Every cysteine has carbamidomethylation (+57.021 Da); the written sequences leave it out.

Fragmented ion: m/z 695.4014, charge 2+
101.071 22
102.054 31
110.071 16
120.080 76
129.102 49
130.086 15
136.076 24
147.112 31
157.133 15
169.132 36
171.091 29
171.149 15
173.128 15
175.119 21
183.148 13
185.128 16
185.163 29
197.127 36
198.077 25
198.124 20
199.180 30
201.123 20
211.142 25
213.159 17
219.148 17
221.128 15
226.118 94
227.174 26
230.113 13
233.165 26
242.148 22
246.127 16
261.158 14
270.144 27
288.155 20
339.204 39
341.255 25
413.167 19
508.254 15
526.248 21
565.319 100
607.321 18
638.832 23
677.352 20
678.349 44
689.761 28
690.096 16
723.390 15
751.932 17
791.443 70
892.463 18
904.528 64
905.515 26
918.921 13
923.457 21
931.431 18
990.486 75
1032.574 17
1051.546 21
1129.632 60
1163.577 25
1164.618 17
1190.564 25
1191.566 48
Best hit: IFPQILAVMTTR (very high)
Mods: none; Chemical formula: C64H108N16O16S; Precursor mass error: +2.3 ppm; Explained intensity: 32%; Bond coverage: 8 of 11; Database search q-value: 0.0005; Protein match: Glycine dehydrogenase (decarboxylating) (gcvP, A0A6N2SGA2); Location: 175-186; Protein's organism: Bacteroides intestinalis; Measured neutral mass: 1388.788 Da
Interpreted peaks: imm(Q) 101.071 | imm(F) 120.080 | y1 175.119 | a2 233.165 | b2 261.158 | internal PQI 339.204 | y4 508.254 | y10 2+ 565.319 | y5 607.321 | y6 678.349 | y7 791.443 | y8 904.528 | y9 1032.574 | y10 1129.632

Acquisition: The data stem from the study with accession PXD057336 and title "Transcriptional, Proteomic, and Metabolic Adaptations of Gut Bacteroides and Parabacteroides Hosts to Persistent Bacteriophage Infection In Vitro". The protease here was trypsin. Peptides were fragmented with HCD and the spectra were recorded on Orbitrap Exploris 480.